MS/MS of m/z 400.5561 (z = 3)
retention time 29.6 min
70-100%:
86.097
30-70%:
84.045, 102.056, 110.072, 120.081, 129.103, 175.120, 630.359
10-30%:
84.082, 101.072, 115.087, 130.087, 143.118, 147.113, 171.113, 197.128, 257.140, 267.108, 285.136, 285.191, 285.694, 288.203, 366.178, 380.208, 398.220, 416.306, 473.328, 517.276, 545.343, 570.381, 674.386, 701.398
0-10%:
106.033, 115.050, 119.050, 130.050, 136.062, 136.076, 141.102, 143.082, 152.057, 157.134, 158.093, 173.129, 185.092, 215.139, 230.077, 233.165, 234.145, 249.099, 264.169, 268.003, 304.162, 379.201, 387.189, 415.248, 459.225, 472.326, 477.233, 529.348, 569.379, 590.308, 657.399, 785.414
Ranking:
1. HFLQEELRK	99%
Explained intensity: 49%
Cleavages seen: 5 of 8
Order not shown by the fragments: H1-F2, E6-R8
Assignments: [(147.113, "y1"), (545.343, "y4"), (674.386, "y5"), (285.136, "b2"), (398.220, "b3"), (129.103, "y1-H2O"), (130.087, "y1-NH3"), (264.169, "y4-H2O 2+"), (785.414, "y6-NH3"), (380.208, "b3-H2O"), (257.140, "a2"), (84.045, "Imm-E-H2O"), (84.082, "Imm-K-NH3"), (86.097, "Imm-L/I"), (101.072, "Imm-Q"), (102.056, "Imm-E"), (110.072, "Imm-H"), (120.081, "Imm-F")]

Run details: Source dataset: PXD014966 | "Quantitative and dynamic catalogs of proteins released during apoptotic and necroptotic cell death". Sampled organism(s): Homo sapiens. Urea denaturation and sonication, DTT reduction, iodoacetamide alkylation, LysC/trypsin overnight digestion, C18 StageTip cleanup; label-free LC-MS/MS on Orbitrap instruments. The proteins had been digested by trypsin. The technique used to fragment the peptides was HCD.